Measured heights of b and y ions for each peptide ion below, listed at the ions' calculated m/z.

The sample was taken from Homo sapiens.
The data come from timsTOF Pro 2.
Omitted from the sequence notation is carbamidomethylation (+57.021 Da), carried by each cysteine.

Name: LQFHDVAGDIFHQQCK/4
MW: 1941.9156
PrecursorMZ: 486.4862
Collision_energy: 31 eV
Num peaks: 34
307.143 73 y_2
321.156 17 b_5++
350.663 29 y_5++
370.690 25 b_6++
389.218 11 b_3
424.198 37 y_6++
435.202 25 y_3
480.740 26 y_7++
492.233 15 b_9++
526.277 9 b_4
538.253 5 y_8++
563.261 23 y_4
566.764 14 y_9++
602.282 38 y_10++
641.304 23 b_5
651.817 30 y_11++
690.838 19 b_12++
700.320 100 y_5
709.330 32 y_12++
740.373 10 b_6
754.868 14 b_13++
777.860 20 y_13++
811.410 9 b_7
847.388 50 y_6
851.394 14 y_14++
868.431 12 b_8
915.423 11 y_15++
960.472 11 y_7
983.458 15 b_9
1075.499 7 y_8
1096.542 9 b_10
1132.520 13 y_9
1203.557 14 y_10
1302.626 4 y_11

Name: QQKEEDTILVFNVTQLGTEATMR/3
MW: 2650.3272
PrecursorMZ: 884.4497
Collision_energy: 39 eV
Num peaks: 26
478.244 7 y_4
543.277 76 b_9++
554.277 100 y_10++
592.812 74 b_10++
603.811 77 y_11++
607.287 48 y_5
643.305 38 b_5
708.334 48 y_6
723.367 71 b_12++
758.332 48 b_6
765.356 53 y_7
772.901 84 b_13++
823.425 75 b_14++
859.379 27 b_7
878.440 89 y_8
887.455 43 b_15++
972.463 36 b_8
972.507 55 b_17++
1006.499 37 y_9
1085.547 65 b_9
1087.552 35 b_19++
1107.546 52 y_10
1123.071 84 b_20++
1184.616 61 b_10
1206.615 33 y_11
1320.658 31 y_12

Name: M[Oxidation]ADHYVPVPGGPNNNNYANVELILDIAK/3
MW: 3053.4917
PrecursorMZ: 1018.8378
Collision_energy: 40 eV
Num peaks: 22
446.261 48 y_4
559.345 66 y_5
619.287 76 b_12++
672.429 14 y_6
733.297 40 b_6
790.352 60 b_15++
847.373 40 b_16++
914.556 27 y_8
928.905 34 b_17++
929.419 100 b_8
958.000 17 y_17++
1021.445 15 b_19++
1026.471 17 b_9
1063.547 90 y_20++
1070.979 51 b_20++
1113.082 44 y_21++
1127.667 35 y_10
1135.500 53 b_21++
1140.514 46 b_11
1161.608 54 y_22++
1198.704 49 y_11
1475.810 31 y_13

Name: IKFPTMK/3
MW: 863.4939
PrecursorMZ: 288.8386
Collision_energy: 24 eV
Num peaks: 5
278.153 71 y_2
379.201 100 y_3
389.255 86 b_3
476.254 54 y_4
623.322 47 y_5

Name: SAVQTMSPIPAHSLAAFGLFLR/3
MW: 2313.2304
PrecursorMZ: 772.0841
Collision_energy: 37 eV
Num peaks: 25
258.145 26 b_3
288.203 64 y_2
386.203 19 b_4
487.251 24 b_5
605.377 39 y_5
616.351 76 y_11++
618.292 32 b_6
700.396 62 y_13++
705.324 20 b_7
752.445 45 y_6
756.938 62 y_14++
805.464 100 y_15++
823.482 42 y_7
848.980 44 y_16++
894.520 38 y_8
914.501 73 y_17++
915.460 9 b_9
965.024 62 y_18++
1007.604 31 y_9
1012.513 21 b_10
1029.054 52 y_19++
1094.636 31 y_10
1231.695 8 y_11
1302.732 43 y_12
1399.784 23 y_13

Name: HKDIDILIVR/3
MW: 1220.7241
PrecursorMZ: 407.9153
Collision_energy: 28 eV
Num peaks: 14
266.161 30 b_2
274.187 29 y_2
305.153 39 b_5++
381.188 83 b_3
387.271 39 y_3
494.272 33 b_4
500.355 45 y_4
609.299 90 b_5
613.440 100 y_5
722.383 82 b_6
728.466 37 y_6
835.467 30 b_7
841.551 18 y_7
956.578 19 y_8